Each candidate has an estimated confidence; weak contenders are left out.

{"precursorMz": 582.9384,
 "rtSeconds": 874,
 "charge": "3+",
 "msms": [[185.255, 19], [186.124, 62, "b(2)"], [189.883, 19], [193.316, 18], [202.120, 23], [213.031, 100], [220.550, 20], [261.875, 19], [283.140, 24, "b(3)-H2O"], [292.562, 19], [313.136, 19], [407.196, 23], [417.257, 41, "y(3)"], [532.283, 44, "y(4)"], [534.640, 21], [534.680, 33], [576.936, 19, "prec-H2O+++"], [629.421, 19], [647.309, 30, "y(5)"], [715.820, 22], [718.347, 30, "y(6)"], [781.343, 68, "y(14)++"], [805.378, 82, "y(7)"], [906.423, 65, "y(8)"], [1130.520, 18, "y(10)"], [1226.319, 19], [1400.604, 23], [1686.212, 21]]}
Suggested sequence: GKDQTSSHTSADDKNR
Reliability: 99%
Also possible: nothing close
Modified residues: none
Precursor error: +0.3 ppm
Bonds covered: 8 of 15
Species: Mus musculus
Stretches of unproven order: G1-K2, D3-S6, S7-H8, K14-R16

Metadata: The sample under study is from Mus musculus. Recorded for this sample: strain: AML12; material: hepatocyte cell line cells; genotype: doxycycline-inducible Uhrf2-BioID; treatment: doxycycline + MG-132; dose: doxycycline 10 ug/ml, MG-132 5 uM; medium: DMEM, 10% FBS, 1% penicillin/streptomycin, 50 uM biotin; extract: streptavidin pull-down of biotinylated proteins. The protein sample was treated with trypsin for digestion. Spectrometer: Q Exactive HF.